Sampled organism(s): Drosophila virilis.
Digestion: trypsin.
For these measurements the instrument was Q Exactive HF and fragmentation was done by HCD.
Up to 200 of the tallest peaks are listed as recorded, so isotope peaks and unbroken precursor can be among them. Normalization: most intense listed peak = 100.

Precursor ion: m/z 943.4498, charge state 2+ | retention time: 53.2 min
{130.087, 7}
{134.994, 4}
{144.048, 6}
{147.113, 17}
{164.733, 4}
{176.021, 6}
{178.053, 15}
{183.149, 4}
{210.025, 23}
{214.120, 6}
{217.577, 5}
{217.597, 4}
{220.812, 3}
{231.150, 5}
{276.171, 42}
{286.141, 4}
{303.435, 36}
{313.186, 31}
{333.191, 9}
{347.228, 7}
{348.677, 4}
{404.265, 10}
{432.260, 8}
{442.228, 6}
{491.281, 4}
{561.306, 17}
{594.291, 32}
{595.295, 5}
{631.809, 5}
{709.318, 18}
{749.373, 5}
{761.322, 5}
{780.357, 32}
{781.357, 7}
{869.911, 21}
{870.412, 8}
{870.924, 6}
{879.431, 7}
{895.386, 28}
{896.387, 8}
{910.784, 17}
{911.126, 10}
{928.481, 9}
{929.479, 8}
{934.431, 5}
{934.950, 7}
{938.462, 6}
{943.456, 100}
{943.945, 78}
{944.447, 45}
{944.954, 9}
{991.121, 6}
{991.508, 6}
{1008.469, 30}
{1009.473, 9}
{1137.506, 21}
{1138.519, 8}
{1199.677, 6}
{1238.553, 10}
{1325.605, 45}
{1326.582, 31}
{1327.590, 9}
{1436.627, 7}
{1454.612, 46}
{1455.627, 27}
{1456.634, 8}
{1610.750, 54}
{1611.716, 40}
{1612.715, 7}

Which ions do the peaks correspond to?
mz,ion
1454.612,y14
1325.605,y13
276.171,b2
780.357,y8
594.291,y6
1008.469,y10
895.386,y9
1455.627,y14 isotope
869.911,y17++
1137.506,y11
709.318,y7
147.113,y1
561.306,b5
404.265,a4
1238.553,y12
1009.473,y10 isotope
333.191,b3
432.260,b4
896.387,y9 isotope
1456.634,y14 2nd isotope
1138.519,y11 isotope
870.412,y17++ isotope
1436.627,y14-H2O
130.087,y1-NH3
781.357,y8 isotope
347.228,y3
991.508,b9
595.295,y6 isotope
761.322,b15-H2O++
934.431,p-H2O++
749.373,b7
491.281,y5
286.141,int(GVE)

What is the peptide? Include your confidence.
FKGVESTELDADCGSSIK (secure, 99%)

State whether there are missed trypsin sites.
It contains 1, located after K2.

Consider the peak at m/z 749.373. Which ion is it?
The peak at m/z 749.373 is the ion b7, which here means the first 7 residues (FKGVEST), charge 1+.

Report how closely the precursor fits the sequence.
The error is +4.0 ppm relative to the theoretical m/z of 943.4460.